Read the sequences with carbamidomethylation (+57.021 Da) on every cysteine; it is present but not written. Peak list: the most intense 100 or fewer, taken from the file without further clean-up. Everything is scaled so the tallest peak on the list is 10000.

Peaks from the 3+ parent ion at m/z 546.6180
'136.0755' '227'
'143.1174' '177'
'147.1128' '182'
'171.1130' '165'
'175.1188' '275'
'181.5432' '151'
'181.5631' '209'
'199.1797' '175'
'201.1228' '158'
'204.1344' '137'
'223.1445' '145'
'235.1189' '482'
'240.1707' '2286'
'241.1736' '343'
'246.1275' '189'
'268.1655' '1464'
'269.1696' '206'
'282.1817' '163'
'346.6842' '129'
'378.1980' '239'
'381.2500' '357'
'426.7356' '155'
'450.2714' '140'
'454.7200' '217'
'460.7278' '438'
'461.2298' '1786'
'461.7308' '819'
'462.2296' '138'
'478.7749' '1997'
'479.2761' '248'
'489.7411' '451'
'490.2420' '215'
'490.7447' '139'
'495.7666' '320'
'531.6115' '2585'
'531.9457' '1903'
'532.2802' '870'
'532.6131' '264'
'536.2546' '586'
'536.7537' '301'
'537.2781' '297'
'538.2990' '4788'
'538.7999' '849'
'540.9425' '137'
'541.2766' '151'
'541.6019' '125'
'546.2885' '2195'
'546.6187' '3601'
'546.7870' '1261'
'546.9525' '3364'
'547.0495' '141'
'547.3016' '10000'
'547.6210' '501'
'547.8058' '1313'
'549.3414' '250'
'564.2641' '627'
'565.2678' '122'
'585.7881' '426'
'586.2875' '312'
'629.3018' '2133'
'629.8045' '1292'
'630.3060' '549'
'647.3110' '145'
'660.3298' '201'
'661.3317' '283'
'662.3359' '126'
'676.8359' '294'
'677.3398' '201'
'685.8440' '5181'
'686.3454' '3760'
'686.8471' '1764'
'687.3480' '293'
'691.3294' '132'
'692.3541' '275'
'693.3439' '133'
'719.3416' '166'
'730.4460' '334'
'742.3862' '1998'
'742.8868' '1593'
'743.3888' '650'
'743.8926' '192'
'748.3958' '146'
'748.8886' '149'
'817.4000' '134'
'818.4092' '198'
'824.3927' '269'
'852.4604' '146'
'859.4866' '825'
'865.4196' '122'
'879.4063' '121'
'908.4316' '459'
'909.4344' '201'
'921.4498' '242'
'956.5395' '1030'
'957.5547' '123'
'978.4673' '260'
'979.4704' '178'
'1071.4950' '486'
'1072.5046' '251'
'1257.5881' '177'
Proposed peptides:
- AVPLSSHDDLDDILK, probability 90%
Modifications: none; Chemical formula: C71H116N18O26; Calculated monoisotopic mass: 1636.8308 Da; Precursor mass error: +0.8 ppm; Share of listed intensity explained: 37%; Protein: A-kinase anchor protein 9 (Akap9, Q70FJ1); Position in protein: 1488-1502; Species: Mus musculus; Residues whose order the peaks leave open: A1-V2, S6-L14
Peaks accounted for:
- a2, 143.12
- y1, 147.11
- b2, 171.11
- a3, 240.17
- a3 iso1, 241.17
- b3, 268.17
- b3 iso1, 269.17
- b4, 381.25
- b5-H2O, 450.27
- parent-NH3^3+, 540.94
- parent-NH3^3+ iso1, 541.28
- parent^3+, 546.62
- parent^3+ iso1, 546.95
- y10^2+, 585.79
- y10^2+ iso1, 586.29
- y11^2+, 629.30
- y11^2+ iso1, 629.80
- y11^2+ iso2, 630.31
- y12-H2O^2+, 676.84
- y12-H2O^2+ iso1, 677.34
- y12^2+, 685.84
- y12^2+ iso1, 686.35
- y12^2+ iso2, 686.85
- y12^2+ iso3, 687.35
- y11, 1257.59

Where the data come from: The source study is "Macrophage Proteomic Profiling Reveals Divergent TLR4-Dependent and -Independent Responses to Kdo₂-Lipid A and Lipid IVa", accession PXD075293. Derived from Mus musculus. Experimental condition: strain: immortalized bone-marrow-derived macrophages (iBMDM); material: cells; genotype: wild type; treatment: Pam3CSK4 priming then transfected Kdo2-lipid A (double stimulation); time: 6 h priming then 24 h transfection. For digestion, trypsin was used. Mass spectrometer LTQ Orbitrap Elite, fragmentation HCD.